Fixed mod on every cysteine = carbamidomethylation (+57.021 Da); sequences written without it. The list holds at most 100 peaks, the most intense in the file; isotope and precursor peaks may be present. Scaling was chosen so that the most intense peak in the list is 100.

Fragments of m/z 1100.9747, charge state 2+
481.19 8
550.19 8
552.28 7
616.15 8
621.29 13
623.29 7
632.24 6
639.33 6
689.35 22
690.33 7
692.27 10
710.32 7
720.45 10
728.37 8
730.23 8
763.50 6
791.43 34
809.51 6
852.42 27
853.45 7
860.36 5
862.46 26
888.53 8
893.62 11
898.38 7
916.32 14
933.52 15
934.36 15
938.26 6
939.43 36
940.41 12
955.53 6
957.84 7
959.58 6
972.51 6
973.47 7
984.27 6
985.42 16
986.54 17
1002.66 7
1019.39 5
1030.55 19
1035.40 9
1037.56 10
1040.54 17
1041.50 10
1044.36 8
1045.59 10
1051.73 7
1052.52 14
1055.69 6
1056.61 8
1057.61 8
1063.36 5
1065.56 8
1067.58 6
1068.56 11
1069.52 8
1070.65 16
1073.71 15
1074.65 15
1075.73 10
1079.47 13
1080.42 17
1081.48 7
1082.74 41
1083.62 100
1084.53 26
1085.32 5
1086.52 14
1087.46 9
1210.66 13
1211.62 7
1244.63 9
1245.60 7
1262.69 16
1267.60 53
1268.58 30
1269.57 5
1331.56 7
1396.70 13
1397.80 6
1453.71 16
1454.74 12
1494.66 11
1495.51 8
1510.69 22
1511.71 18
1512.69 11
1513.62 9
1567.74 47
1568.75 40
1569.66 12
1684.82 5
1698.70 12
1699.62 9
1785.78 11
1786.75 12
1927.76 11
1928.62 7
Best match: GGTAESMGGGEGLGTSYGNEDVR
Match confidence: very high
Modifications: none
Theoretical neutral mass: 2199.9339 Da
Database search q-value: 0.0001
From protein: CCDC113/CCDC96 coiled-coil domain-containing protein (CHLRE_03g160050v5, A0A2K3DWC0)
Residues: 19-41
Observed mass: 2199.935 Da
Stretches of unproven order: G1-A4, L13-G14, N19-D21, V22-R23
Annotation:
- y5, 632.24
- y6, 689.35
- y6 13C, 690.33
- b9-H2O, 730.23
- y7, 852.42
- y7 13C, 853.45
- y18++, 893.62
- b11-H2O, 916.32
- b11, 934.36
- y8, 939.43
- y8 13C, 940.41
- y19++, 957.84
- b12-H2O, 973.47
- y9, 1040.54
- y9 13C, 1041.50
- y10-H2O, 1079.47
- y10-NH3, 1080.42
- y10-NH3 13C, 1081.48
- b13-H2O, 1086.52
- b13-H2O 13C, 1087.46
- y11, 1210.66
- y11 13C, 1211.62
- b15-H2O, 1244.63
- b15-H2O 13C, 1245.60
- b15, 1262.69
- y12, 1267.60
- y12 13C, 1268.58
- b16-H2O, 1331.56
- y13, 1396.70
- y13 13C, 1397.80
- y14, 1453.71
- y14 13C, 1454.74
- b17-H2O, 1494.66
- b17-H2O 13C, 1495.51
- y15, 1510.69
- y15 13C, 1511.71
- b17, 1512.69
- b17 13C, 1513.62
- y16, 1567.74
- y16 13C, 1568.75
- y17, 1698.70
- y17 13C, 1699.62
- y18, 1785.78
- y18 13C, 1786.75
- b21, 1927.76
- b21 13C, 1928.62

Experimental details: This one is from Chlamydomonas reinhardtii. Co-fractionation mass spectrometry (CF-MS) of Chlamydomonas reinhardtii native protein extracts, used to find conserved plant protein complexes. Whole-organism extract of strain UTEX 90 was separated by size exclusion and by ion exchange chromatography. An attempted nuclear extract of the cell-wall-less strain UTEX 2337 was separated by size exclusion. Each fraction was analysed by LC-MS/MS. The sample: run type: fraction series; material: whole cells; fraction: 50. For digestion, trypsin was used. The fragments were produced by CID. Fragment m/z values are accurate only to about 0.5.